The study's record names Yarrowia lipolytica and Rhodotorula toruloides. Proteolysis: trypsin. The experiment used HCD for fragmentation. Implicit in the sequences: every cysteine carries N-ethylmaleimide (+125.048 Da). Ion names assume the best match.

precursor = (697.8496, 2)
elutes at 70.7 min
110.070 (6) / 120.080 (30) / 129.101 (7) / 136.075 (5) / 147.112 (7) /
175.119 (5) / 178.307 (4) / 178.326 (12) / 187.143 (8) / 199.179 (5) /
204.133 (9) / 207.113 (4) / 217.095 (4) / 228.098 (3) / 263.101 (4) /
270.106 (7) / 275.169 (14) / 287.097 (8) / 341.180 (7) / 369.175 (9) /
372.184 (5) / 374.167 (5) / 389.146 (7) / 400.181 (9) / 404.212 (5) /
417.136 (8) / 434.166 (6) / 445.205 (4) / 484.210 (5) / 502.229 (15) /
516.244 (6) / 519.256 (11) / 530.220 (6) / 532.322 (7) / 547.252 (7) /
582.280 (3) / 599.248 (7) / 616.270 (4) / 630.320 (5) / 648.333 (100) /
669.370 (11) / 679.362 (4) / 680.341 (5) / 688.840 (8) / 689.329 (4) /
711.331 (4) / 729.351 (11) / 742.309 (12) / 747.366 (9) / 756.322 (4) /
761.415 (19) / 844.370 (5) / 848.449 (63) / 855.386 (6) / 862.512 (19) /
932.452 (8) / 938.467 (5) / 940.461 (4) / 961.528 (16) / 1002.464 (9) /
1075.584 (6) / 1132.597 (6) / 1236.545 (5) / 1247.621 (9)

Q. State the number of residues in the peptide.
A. It contains 13 residues.

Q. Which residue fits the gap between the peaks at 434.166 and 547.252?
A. The gap comes to 113.086. The residue that fits is leucine or isoleucine (L/I), residue mass 113.084.

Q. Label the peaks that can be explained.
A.
* 147.112 = y1 +K
* 204.133 = y2 +G
* 275.169 = y3 +A
* 404.212 = y4 +E
* 648.333 = y6 +PF
* 761.415 = y7 +I
* 848.449 = y8 +S
* 961.528 = y9 +L
* 1075.584 = y10 +N
* 1132.597 = y11 +G
* 1247.621 = y12 +N(+0.98)
* 263.101 = b2 +FN(+0.98)
* 434.166 = b4 +GN
* 547.252 = b5 +L
* 747.366 = b7 +SI
* 129.101 = y1-H2O
* 630.320 = y6-H2O
* 417.136 = b4-NH3
* 530.220 = b5-NH3
* 616.270 = b6-H2O
* 729.351 = b7-H2O
* 519.256 = a5
* 688.840 = prec-H2O++
* 689.329 = prec-NH3++
* 287.097 = int. N(+0.98)GN
* 372.184 = int. GNLS
* 374.167 = int. PFE
* 400.181 = int. N(+0.98)GNL
* 445.205 = int. PFEA
* 502.229 = int. PFEAG
* 120.080 = immonium F

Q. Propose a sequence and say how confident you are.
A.
#1 FN(+0.98)GNLSIPFEAGK 0.99

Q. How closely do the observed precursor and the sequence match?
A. The error is -2.2 ppm, given a calculated m/z of 697.8512.

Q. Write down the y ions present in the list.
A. y1, y2, y3, y4, y6, y7, y8, y9, y10, y11 and y12.